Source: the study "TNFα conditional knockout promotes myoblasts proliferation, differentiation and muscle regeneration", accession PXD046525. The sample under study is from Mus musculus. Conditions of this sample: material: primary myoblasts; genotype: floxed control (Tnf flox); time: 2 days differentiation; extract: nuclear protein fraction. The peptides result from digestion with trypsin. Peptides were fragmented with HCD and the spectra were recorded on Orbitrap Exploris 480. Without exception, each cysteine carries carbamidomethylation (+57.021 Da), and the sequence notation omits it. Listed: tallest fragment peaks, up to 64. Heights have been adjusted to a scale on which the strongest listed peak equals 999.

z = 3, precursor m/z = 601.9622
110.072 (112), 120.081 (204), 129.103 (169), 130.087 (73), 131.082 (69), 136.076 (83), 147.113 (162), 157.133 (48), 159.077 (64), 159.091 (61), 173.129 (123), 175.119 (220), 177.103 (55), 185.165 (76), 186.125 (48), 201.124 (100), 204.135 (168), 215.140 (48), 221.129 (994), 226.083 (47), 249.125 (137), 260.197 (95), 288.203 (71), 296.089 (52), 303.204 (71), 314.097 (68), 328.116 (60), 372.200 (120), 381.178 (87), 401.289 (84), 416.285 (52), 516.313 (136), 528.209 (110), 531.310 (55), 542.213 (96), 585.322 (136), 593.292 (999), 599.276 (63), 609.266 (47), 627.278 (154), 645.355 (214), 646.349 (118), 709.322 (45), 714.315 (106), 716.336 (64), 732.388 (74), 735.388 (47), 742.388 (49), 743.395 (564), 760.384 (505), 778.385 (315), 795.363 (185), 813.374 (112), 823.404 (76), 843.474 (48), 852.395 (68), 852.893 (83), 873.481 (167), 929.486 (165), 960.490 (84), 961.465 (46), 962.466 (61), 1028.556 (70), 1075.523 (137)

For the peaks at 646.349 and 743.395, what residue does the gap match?
A gap of 97.046 fits proline (P), residue mass 97.053.

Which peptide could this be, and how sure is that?
TFSDSTHVSVPN(deam)DIVGK
Estimated probability: 0.95
Also possible: n/a

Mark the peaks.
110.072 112 imm. H
120.081 204 imm. F
129.103 169 y1-H2O
130.087 73 y1-NH3
131.082 69 n/a
136.076 83 n/a
147.113 162 y1
157.133 48 n/a
159.077 64 n/a
159.091 61 n/a
173.129 123 n/a
175.119 220 n/a
177.103 55 n/a
185.165 76 n/a
186.125 48 y2-H2O
201.124 100 n/a
204.135 168 y2
215.140 48 n/a
221.129 994 a2
226.083 47 n/a
249.125 137 b2
260.197 95 n/a
288.203 71 n/a
296.089 52 n/a
303.204 71 y3
314.097 68 n/a
328.116 60 int PN(deam)D
372.200 120 y7++
381.178 87 n/a
401.289 84 n/a
416.285 52 y4
516.313 136 n/a
528.209 110 n/a
531.310 55 y5
542.213 96 n/a
585.322 136 n/a
593.292 999 n/a
599.276 63 n/a
609.266 47 n/a
627.278 154 n/a
645.355 214 n/a
646.349 118 y6
709.322 45 n/a
714.315 106 n/a
716.336 64 n/a
732.388 74 n/a
735.388 47 n/a
742.388 49 n/a
743.395 564 y7
760.384 505 n/a
778.385 315 y15++
795.363 185 n/a
813.374 112 n/a
823.404 76 n/a
843.474 48 n/a
852.395 68 n/a
852.893 83 n/a
873.481 167 n/a
929.486 165 y9
960.490 84 n/a
961.465 46 n/a
962.466 61 n/a
1028.556 70 y10
1075.523 137 n/a

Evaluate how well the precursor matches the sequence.
The theoretical m/z is 601.9635, which gives an error of -2.2 ppm.